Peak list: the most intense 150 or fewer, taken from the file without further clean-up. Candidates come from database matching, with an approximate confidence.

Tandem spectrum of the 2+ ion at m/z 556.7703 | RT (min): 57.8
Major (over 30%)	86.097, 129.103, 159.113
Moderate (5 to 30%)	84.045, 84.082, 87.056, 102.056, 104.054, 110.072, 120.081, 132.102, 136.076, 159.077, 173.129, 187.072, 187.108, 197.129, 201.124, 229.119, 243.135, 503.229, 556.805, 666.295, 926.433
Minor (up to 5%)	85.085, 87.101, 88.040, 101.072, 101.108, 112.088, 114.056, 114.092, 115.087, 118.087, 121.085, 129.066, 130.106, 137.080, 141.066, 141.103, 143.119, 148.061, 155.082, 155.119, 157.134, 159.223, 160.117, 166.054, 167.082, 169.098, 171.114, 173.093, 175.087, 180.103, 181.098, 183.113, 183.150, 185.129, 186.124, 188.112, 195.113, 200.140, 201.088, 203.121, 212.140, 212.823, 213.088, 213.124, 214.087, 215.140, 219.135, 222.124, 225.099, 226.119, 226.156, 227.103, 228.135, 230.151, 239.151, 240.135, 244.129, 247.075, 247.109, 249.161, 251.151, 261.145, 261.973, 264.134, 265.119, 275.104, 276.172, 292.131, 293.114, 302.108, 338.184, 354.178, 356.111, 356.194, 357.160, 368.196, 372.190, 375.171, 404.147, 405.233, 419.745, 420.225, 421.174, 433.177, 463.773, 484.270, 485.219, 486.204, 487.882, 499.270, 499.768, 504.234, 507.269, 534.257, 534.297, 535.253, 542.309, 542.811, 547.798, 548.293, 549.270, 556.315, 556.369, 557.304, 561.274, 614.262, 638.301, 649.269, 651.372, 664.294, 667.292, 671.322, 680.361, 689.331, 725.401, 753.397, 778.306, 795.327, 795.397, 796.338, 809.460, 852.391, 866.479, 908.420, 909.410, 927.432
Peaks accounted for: 132.102 is y1 +I; 261.145 is y2 +E; 680.361 is y5 +KQY; 795.397 is y6 +D; 926.433 is y7 +M; 187.108 is b2 +SV; 433.177 is b4 +MD; 561.274 is b5 +K; 689.331 is b6 +Q; 852.391 is b7 +Y; 114.092 is y1-H2O; 243.135 is y2-H2O; 534.257 is y4-H2O; 908.420 is y7-H2O; 909.410 is y7-NH3; 169.098 is b2-H2O; 671.322 is b6-H2O; 159.113 is a2; 244.129 is int(DK); 247.075 is int(MD); 264.134 is int(QY-CO); 265.119 is int(YE-CO); 275.104 is int(YE-H2O); 292.131 is int(QY); 293.114 is int(YE); 372.190 is int(DKQ); 375.171 is int(MDK); 420.225 is int(KQY); 421.174 is int(QYE); 503.229 is int(MDKQ); 535.253 is int(DKQY); 549.270 is int(KQYE); 84.045 is imm E-H2O; 84.082 is imm K-NH3; 86.097 is imm L/I; 88.040 is imm D; 101.072 is imm Q; 101.108 is imm K; 102.056 is imm E; 104.054 is imm M; 136.076 is imm Y; 85.085 is imm K-NH3 isotope; 87.101 is imm L/I isotope; 137.080 is imm Y isotope; 160.117 is a2 isotope; 188.112 is b2 isotope; 504.234 is int(MDKQ) isotope; 927.432 is y7 isotope
Rank 1: SVMDKQYEI, secure, 99%
Molecular formula: C48H77N11O17S
Theoretical neutral mass: 1111.5220 Da
Explained intensity: 57%
Bond coverage: 7 of 8
Taxon: Homo sapiens
Precursor neutral mass: 1111.526 Da
Residues whose order the peaks leave open: S1-V2

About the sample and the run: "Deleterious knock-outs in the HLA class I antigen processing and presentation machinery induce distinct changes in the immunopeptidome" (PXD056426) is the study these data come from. Organism: Homo sapiens. The study examines how knocking out single genes of the HLA class I antigen processing and presentation machinery (B2M, TAP1, TAP2, TAPBP, IRF2, PDIA3, ERAP1, GANAB, SPPL3, CANX, CALR) in isogenic HAP1 cells changes the presented immunopeptidome compared with wild type cells. Three biological replicates per clone were immunoprecipitated for HLA-I peptides and measured by DDA and DIA, alongside shotgun proteomics. Recorded for this sample: strain: HAP1; material: cultured cells; extract: HLA class I immunopeptides (W6/32 immunoprecipitation). The peptides were not produced by a protease digestion step. The peptide ions were fragmented by HCD; the mass spectrometer was Q Exactive HF.